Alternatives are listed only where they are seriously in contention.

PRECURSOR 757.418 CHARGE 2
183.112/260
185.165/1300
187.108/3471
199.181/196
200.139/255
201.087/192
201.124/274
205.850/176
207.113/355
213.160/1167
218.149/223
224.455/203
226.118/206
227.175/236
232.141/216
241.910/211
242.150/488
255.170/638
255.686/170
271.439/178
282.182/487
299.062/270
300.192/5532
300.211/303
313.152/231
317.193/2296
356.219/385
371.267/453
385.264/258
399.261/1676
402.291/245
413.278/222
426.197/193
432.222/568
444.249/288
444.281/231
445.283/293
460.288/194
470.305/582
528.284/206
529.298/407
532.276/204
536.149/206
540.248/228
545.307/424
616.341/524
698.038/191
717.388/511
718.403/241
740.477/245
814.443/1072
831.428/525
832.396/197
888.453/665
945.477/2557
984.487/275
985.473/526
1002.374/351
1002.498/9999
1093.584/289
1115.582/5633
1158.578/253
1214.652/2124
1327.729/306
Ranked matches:
- SVIVIGGGNTAIDAAR (very strong)
Mods: none | Bonds covered: 12 of 15 | Measured neutral mass: 1512.821 Da
Annotated peaks: int. VI-CO 185.165; b2+ 187.108; int. VI 213.160; b3-H2O+ 282.182; b3+ 300.192; y3+ 317.193; a4+ 371.267; b4+ 399.261; y4+ 432.222; y5-NH3+ 528.284; y5+ 545.307; y6+ 616.341; y7+ 717.388; y8+ 831.428; y9+ 888.453; y10+ 945.477; y11-H2O+ 984.487; y11-NH3+ 985.473; y11+ 1002.498; y12+ 1115.582; y13+ 1214.652; y14+ 1327.729

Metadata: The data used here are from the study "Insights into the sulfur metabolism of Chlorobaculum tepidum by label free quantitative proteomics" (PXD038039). In terms of species, the sample is from Chlorobaculum tepidum TLS. Conditions of this sample: material: whole cell lysate; time: 40 hours post incubation. The digest was prepared with trypsin. Frag. method: HCD.